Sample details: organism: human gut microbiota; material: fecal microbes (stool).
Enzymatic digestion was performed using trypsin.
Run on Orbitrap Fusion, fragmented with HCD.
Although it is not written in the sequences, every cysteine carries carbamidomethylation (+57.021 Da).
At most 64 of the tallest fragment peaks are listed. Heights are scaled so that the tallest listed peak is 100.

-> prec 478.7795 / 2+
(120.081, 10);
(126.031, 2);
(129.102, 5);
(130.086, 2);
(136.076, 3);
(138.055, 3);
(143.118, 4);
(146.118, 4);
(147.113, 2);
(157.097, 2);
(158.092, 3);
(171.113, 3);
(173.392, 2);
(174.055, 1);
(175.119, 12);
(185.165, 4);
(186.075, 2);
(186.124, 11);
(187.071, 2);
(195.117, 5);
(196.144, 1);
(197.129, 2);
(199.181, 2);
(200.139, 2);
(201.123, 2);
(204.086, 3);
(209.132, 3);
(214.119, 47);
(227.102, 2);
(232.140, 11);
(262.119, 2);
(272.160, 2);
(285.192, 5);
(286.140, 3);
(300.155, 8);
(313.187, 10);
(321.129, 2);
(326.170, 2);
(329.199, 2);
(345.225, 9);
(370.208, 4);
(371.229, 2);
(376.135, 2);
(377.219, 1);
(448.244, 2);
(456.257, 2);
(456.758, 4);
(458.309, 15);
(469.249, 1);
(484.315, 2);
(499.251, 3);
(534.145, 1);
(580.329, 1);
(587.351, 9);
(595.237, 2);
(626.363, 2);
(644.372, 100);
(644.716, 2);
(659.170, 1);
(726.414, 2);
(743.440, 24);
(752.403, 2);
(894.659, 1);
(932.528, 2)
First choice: [Carbamyl]-GLVGEIIGR [probable]
Mods: carbamylation on the N-terminus | Elemental formula: C41H73N13O13 | Theoretical neutral mass: 955.5451 Da | Precursor neutral mass: 955.544 Da
Identified fragments:
* 129.10 = int(VG-CO)
* 143.12 = int(IG-CO)
* 157.10 = int(VG)
* 158.09 = y1-NH3
* 171.11 = int(IG)
* 175.12 = y1
* 186.12 = a2
* 187.07 = int(GE)
* 214.12 = b2
* 232.14 = y2
* 285.19 = a3
* 286.14 = int(VGE)
* 300.16 = int(GEI)
* 313.19 = b3
* 345.23 = y3
* 370.21 = b4
* 458.31 = y4
* 499.25 = b5
* 587.35 = y5
* 626.36 = y6-H2O
* 644.37 = y6
* 726.41 = y7-NH3
* 743.44 = y7